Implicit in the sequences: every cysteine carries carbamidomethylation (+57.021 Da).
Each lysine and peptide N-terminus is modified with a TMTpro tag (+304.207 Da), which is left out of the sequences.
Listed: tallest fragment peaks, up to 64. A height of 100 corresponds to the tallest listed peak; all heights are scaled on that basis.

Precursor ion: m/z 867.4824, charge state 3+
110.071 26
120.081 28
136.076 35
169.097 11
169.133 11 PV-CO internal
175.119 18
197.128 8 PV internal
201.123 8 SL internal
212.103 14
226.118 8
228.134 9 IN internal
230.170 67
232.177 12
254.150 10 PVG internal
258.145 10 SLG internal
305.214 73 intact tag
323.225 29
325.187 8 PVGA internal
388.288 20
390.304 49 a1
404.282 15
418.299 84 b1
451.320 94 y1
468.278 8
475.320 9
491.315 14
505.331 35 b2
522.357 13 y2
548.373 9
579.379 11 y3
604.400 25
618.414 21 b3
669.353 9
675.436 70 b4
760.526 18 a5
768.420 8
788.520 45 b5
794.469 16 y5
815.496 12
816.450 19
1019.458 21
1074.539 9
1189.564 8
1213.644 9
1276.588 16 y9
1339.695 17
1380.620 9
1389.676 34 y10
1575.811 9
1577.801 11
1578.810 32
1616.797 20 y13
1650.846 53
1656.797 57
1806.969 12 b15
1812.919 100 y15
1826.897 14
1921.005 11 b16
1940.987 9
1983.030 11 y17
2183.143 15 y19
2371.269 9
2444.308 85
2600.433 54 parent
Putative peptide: ISLGLPVGAVINCADNTGAK and a sodium ion in place of a proton (+21.982 Da), position not fixed by the fragments
Match confidence: 90%
Protein match: Large ribosomal subunit protein uL14 (Rpl23, P62830)
Position in protein: 16-35
Neutral mass: 2599.425 Da

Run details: Origin (species): Mus musculus. Sample details: material: chondrocytes; extract: total protein (unenriched); fraction: 07. The proteins underwent trypsin digestion. The experiment used Orbitrap Fusion Lumos as its mass spectrometer.